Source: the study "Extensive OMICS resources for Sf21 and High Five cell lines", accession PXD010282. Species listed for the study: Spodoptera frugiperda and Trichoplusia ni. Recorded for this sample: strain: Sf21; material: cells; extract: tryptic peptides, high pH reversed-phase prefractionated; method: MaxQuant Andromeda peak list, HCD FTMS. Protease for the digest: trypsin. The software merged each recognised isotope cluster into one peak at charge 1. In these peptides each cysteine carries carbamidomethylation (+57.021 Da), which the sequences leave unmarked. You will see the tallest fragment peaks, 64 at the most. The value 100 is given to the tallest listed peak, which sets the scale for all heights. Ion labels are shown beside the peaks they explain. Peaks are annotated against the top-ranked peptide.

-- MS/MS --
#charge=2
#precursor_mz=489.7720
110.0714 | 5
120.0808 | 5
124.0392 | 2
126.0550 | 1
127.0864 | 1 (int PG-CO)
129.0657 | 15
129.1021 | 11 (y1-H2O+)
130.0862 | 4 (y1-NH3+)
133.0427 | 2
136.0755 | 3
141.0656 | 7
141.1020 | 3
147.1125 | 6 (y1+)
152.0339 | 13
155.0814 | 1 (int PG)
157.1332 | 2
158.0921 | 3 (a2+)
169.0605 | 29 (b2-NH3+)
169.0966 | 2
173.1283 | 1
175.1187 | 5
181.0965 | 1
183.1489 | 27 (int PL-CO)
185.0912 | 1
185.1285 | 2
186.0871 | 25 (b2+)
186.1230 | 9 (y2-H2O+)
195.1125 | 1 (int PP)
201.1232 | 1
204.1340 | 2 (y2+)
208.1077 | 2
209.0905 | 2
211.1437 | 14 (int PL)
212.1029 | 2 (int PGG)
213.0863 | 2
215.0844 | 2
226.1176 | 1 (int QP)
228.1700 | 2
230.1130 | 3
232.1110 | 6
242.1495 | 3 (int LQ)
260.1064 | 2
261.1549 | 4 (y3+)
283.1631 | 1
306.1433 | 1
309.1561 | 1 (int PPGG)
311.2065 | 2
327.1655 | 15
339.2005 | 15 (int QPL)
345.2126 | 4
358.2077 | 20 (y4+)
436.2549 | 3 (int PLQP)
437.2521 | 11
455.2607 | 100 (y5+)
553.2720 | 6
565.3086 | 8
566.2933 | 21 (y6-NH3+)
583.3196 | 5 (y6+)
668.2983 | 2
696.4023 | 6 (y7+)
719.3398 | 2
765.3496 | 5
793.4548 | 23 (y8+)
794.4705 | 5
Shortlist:
* GQPLQPPGGK [secure]
PTMs: none
Share of listed intensity explained: 69%
Cleavages seen: 8 of 9
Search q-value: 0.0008
Neutral mass: 977.529 Da
Residues whose order the peaks leave open: G1-Q2